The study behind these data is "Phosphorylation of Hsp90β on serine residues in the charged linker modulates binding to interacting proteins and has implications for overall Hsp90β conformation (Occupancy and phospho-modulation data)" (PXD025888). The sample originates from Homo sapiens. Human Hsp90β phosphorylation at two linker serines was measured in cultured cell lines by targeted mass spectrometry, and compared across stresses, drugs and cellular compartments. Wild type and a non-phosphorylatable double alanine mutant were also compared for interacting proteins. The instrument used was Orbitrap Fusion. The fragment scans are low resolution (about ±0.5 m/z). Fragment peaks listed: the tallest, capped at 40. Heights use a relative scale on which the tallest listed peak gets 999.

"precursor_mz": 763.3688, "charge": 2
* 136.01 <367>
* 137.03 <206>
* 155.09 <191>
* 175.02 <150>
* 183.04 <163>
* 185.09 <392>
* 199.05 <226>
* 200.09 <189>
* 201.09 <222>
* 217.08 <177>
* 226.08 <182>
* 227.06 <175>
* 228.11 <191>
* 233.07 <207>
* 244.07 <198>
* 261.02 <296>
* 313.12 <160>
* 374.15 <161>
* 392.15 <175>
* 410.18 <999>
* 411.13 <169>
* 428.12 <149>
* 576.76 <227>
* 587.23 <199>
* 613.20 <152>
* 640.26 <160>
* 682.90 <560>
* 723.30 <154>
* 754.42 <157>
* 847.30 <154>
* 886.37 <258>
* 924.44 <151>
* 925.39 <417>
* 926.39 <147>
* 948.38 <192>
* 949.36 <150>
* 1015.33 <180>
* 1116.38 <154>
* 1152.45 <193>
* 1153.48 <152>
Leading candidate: FPEHELTFDPQR(+10.01) [99%]
Formula: C63[13C]6H98N14[15N]4O21; Theoretical neutral mass: 1524.7237 Da; From protein: Hypoxia up-regulated protein 1 (HYOU1, Q9Y4L1); Location: 120-131; Protein's organism: Homo sapiens; Measured neutral mass: 1524.723 Da
Peak annotations: y3 (410.18); y1 (185.09); y7 (886.37); y9 2+ (576.76); y9 (1152.45); y8 (1015.33); a2 (217.08); y3-H2O (392.15); y3 13C (411.13); b3 (374.15); y2 (313.12); b5 (640.26); precursor-H2O 2+ (754.42); b9 (1116.38); y9 13C (1153.48)